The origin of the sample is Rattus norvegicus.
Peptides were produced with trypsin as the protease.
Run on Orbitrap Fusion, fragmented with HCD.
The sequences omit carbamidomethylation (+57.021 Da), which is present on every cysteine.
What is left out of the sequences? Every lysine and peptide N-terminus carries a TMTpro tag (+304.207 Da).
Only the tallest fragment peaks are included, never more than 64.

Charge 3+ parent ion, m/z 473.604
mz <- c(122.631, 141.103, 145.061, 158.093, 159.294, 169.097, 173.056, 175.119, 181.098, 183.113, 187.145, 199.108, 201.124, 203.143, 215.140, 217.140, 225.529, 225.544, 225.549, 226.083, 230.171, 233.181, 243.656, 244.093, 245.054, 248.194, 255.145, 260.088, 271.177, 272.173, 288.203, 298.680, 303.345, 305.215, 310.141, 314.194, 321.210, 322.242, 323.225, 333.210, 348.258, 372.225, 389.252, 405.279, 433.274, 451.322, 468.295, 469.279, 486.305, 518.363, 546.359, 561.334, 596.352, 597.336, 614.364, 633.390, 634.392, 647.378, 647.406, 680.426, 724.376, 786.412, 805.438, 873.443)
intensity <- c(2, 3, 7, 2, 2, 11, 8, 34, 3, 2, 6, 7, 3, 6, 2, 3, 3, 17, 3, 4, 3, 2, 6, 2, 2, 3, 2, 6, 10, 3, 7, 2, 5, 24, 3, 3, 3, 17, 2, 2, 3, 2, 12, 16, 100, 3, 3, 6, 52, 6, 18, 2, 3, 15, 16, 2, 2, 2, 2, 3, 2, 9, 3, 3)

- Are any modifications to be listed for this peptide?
  No, none.

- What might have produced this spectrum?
  QLSGDQPTIR (99%)

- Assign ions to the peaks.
  b1 at 433.27, y4 at 486.31, y1 at 175.12, cleaved tag at 305.22, b2 at 546.36, y5 at 614.36, a1 at 405.28, y5-17 at 597.34, y3 at 389.25, y2-17 at 271.18, y7 at 786.41, int(GD) at 173.06, y2 at 288.20, int(SG) at 145.06, int(PT) at 199.11, int(SGD) at 260.09, int(TI-28) at 187.15, y4-17 at 469.28, y4^2+ at 243.66, a2 at 518.36, y4-18 at 468.30, int(LS) at 201.12, int(PT-18) at 181.10, y8 at 873.44, b5 at 805.44, y5-18 at 596.35, b3 at 633.39, int(TI) at 215.14, y1-17 at 158.09, int(DQ) at 244.09, y5-18^2+ at 298.68, y3-17 at 372.23, int(LS-18) at 183.11